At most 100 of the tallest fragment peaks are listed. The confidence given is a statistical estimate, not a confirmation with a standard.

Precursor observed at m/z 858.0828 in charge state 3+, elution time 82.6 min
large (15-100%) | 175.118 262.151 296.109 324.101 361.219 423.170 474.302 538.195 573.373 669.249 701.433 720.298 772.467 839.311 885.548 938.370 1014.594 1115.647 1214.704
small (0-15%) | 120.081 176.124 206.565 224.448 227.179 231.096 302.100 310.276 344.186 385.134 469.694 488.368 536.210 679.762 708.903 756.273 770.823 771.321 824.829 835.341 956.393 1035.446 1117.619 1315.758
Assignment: C(cam)YVDMSTVDADTVTELAQVIVSR, probability 0.99
Calculated mass: 2571.2197 Da | Precursor error: +2.7 ppm | Matched intensity: 79% | Cleavages seen: 18 of 22 | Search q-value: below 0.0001 | Protein: Cytokine-like nuclear factor N-PAC (GLYR1, Q49A26) | Location: 356-378 | Observed mass: 2571.227 Da
Identified fragments: [(175.118, "y1"), (231.096, "int TE"), (262.151, "y2"), (296.109, "a2"), (302.100, "int DAD"), (324.101, "b2"), (361.219, "y3"), (423.170, "b3"), (474.302, "y4"), (538.195, "b4"), (573.373, "y5"), (669.249, "b5"), (701.433, "y6"), (756.273, "b6"), (772.467, "y7"), (839.311, "b7-H2O"), (885.548, "y8"), (938.370, "b8-H2O"), (956.393, "b8"), (1014.594, "y9"), (1115.647, "y10"), (1214.704, "y11"), (1315.758, "y12")]

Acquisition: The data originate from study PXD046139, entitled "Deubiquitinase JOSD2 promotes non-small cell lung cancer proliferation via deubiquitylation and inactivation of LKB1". The analysed material came from Homo sapiens. The study asks how the deubiquitinase JOSD2 promotes non-small cell lung cancer growth, and it identifies LKB1 as a substrate whose kinase activity JOSD2 suppresses. Sample details: material: cell lysate affinity pull-down. Proteins were cut into peptides with trypsin. How were the spectra acquired? On Q Exactive Plus, using HCD.